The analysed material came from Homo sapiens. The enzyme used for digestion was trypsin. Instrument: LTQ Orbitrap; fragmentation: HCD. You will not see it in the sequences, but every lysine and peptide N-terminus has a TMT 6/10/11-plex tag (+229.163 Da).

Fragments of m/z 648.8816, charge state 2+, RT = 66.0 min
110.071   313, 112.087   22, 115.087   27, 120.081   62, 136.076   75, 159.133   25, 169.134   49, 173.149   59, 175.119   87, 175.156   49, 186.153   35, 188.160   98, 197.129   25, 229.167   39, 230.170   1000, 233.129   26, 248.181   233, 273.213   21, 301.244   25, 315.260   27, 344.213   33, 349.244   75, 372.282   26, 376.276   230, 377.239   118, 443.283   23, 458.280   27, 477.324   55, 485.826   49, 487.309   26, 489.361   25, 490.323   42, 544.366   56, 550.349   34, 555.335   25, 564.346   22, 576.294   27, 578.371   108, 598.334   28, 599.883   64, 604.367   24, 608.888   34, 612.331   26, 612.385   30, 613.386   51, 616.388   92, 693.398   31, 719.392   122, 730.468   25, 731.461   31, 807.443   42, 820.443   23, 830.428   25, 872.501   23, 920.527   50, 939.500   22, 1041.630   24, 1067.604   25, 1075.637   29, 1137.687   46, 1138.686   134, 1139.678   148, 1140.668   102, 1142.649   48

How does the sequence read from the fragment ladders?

A neutral mass of 1295.749 Da follows from the precursor at m/z 648.8816 with charge 2+.

y-ion series, C-terminus onward, starting at 19.018 (water plus a proton):
y1 376.276: +357.258 = K(+229.16)
y2 477.324: +101.048 = T
y3 578.371: +101.047 = T
y4 693.398: +115.027 = D
y5 807.443: +114.045 = N
y6 920.527: +113.084 = L/I
Gap from the last y ion to MH+: 376.23 = F with the terminal +229.16

From the N-terminus, the b series, with one proton (1.007) as its origin:
b1 377.239: +376.232 = F with the terminal +229.16
b2 490.323: +113.084 = L/I
b3 604.367: +114.044 = N
b4 719.392: +115.025 = D
b5 820.443: +101.051 = T
The whole peptide (MH+ - H2O) lies 458.30 above the last b ion, matching a gap that could be K(+229.16) + T

The sequence assigned to this spectrum is FLNDTTK, and its computed mass is 1295.749 Da. Note that the steps do not separate L from I.

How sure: 0.99
Fragment assignments: 230.170 [intact tag], 376.276 [y1], 719.392 [b4], 377.239 [b1], 578.371 [y3], 349.244 [a1], 120.081 [F immonium], 477.324 [y2], 920.527 [y6], 490.323 [b2], 807.443 [y5], 693.398 [y4], 604.367 [b3], 820.443 [b5]